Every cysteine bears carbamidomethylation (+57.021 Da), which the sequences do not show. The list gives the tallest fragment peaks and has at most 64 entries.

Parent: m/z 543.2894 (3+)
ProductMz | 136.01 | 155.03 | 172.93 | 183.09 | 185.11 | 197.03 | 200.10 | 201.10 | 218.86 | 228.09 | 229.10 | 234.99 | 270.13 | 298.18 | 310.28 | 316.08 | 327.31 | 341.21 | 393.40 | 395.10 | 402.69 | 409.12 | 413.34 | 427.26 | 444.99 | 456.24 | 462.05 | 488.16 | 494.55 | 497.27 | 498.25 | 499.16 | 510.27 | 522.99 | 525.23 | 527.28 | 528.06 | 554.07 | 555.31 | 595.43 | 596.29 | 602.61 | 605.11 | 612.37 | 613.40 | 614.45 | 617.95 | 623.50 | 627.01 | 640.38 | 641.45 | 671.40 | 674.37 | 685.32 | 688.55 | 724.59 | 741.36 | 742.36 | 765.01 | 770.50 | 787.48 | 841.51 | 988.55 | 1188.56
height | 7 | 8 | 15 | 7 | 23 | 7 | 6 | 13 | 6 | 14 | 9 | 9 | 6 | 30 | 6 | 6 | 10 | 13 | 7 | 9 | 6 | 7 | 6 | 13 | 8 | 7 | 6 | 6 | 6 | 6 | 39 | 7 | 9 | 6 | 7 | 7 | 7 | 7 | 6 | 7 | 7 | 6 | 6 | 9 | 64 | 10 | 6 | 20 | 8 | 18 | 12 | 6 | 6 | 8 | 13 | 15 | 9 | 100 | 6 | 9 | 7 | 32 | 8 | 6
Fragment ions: y1 +R[+10.0083] = 185.11; y2 +L = 298.18; y3 +E = 427.26; y4 +A = 498.25; y5 +D = 613.40; y6 +E = 742.36; y7 +V = 841.51; y8 +F = 988.55; y10 +EA = 1188.56; b2 +LN = 228.09; b3 +L = 341.21; b6 +VEA = 640.38; b7 +F = 787.48; y5-NH3 = 596.29; a2 = 200.10; a6 = 612.37; y4+i = 499.16; y5+i = 614.45
Likeliest peptide: LNLVEAFVEDAELR[+10.0083]
Estimated probability: 0.99
Bonds covered: 11 of 13
Measured neutral mass: 1626.846 Da

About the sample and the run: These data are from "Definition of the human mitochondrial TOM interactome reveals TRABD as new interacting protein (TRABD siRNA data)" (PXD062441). Origin (species): Homo sapiens. Conditions of this sample: strain: HEK293 Flp-In T-REx; material: whole cell lysate; medium: SILAC DMEM high glucose with 10% dialyzed FBS; time: 72 h after siRNA transfection; silac mix: TRABD siRNA versus non-targeting siRNA. The proteins underwent trypsin digestion. Fragmentation by HCD; spectra measured on Orbitrap Ascend. Expect fragment mass errors of up to 0.5 m/z.